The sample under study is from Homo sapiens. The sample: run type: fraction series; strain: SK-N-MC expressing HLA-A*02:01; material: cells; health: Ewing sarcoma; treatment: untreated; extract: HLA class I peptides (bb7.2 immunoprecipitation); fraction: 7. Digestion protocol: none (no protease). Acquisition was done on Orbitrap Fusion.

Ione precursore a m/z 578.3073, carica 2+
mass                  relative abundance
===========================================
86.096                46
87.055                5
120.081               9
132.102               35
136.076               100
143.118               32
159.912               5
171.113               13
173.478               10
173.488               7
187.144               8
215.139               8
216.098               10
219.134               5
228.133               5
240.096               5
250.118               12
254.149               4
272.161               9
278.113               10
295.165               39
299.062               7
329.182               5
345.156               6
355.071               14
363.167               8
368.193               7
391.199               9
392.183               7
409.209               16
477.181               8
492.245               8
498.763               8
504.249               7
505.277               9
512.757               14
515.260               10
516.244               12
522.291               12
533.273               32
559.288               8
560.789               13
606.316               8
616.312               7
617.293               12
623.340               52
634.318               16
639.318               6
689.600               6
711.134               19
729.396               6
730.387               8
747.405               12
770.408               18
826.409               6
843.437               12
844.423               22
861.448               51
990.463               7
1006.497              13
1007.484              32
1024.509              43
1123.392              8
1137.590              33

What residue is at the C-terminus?
L/I, that is, leucine or isoleucine.

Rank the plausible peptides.
* GLTNFTLNYL: near certain

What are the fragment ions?
  86.096 imm. L/I
  87.055 imm. N
  120.081 imm. F
  132.102 y1
  136.076 imm. Y
  143.118 a2
  171.113 b2
  187.144 internal-LT-CO
  215.139 internal-LT
  216.098 internal-TN
  228.133 internal-LN
  250.118 internal-NY-CO
  254.149 b3-H2O
  272.161 b3
  278.113 internal-NY
  295.165 y2
  329.182 internal-LTN
  345.156 internal-TNF-H2O
  363.167 internal-TNF
  368.193 b4-H2O
  391.199 y3-H2O
  392.183 y3-NH3
  409.209 y3
  492.245 internal-TLNY
  505.277 a5
  515.260 b5-H2O
  516.244 b5-NH3
  522.291 y4
  533.273 b5
  606.316 y5-NH3
  616.312 b6-H2O
  617.293 b6-NH3
  623.340 y5
  634.318 b6
  729.396 b7-H2O
  747.405 b7
  770.408 y6
  843.437 b8-H2O
  844.423 b8-NH3
  861.448 b8
  1006.497 b9-H2O
  1007.484 b9-NH3
  1024.509 b9

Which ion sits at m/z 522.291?
You are looking at y4 at m/z 522.291, which corresponds to the last 4 residues (LNYL), charge 1+.